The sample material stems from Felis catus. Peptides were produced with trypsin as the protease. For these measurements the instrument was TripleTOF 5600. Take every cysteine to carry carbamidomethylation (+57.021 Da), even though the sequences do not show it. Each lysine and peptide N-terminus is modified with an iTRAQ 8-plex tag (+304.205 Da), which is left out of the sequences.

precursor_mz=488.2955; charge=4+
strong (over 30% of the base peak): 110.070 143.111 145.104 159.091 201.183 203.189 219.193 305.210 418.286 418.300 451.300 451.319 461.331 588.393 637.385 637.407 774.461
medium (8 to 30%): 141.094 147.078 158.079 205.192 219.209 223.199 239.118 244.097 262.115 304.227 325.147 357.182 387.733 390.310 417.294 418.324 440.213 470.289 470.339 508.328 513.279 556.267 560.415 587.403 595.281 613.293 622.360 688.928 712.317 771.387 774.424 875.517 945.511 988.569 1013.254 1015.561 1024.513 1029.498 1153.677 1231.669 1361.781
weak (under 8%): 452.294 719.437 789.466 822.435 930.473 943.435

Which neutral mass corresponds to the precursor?
It comes to 1949.153 Da, via (m/z − 1.00728) × 4.

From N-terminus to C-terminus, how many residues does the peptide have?
Length: 12 residues.

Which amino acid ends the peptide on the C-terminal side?
K, that is, lysine.

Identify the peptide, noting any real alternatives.
LAVLSSSLTHWK (fairly confident, 90%)

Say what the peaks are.
| m/z | ion |
|---|---|
| 451.319 | y1 +K |
| 637.407 | y2 +W |
| 774.461 | y3 +H |
| 387.733 | y3 2+ |
| 875.517 | y4 +T |
| 988.569 | y5 +L |
| 418.300 | b1 +L |
| 588.393 | b3 +AV |
| 1231.669 | y8-H2O |
| 461.331 | a2 |
| 560.415 | a3 |
| 110.070 | immonium H |
| 159.091 | immonium W |

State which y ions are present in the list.
y1, y2, y3, y4 and y5.

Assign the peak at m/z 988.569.
m/z 988.569 corresponds to y5, i.e. the last 5 residues (LTHWK), charge 1+.